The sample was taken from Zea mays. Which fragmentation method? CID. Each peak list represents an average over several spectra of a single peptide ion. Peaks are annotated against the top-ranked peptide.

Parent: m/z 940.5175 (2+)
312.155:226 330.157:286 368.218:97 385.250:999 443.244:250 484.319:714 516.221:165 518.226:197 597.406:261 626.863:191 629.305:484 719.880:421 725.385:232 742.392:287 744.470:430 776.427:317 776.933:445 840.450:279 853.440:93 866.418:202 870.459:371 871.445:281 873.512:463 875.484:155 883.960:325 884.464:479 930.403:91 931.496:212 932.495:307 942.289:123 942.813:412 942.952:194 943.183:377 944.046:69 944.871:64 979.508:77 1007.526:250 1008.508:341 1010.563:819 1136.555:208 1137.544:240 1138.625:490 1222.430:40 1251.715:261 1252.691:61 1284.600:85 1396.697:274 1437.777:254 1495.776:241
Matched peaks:
ion	m/z
y3+	385.250
y8+	1010.563
y4+	484.319
y9+	1138.625
b6+	629.305
y15++ M+1	884.464
y7+	873.512
y6+	744.470
b8+	870.459
y15++	883.960
b7+	742.392
b3+	330.157
y14++	840.450
b12+	1396.697
y10+	1251.715
y5+	597.406
y12+	1437.777
b4+	443.244
b9+	1007.526
b13+	1495.776
b10+ M+1	1137.544
b3-H2O+	312.155
p-H2O++	931.496
b10+	1136.555
y3-NH3+	368.218
b15++	853.440
a9+	979.508
Proposed peptides: {"ISEIGELQHEFIVPLR": "confident"}
Molecular formula: C86H138N22O25
Explained intensity: 66%
Bonds covered: 13 of 15
Residues the ladder does not order: G5-E6, P14-L15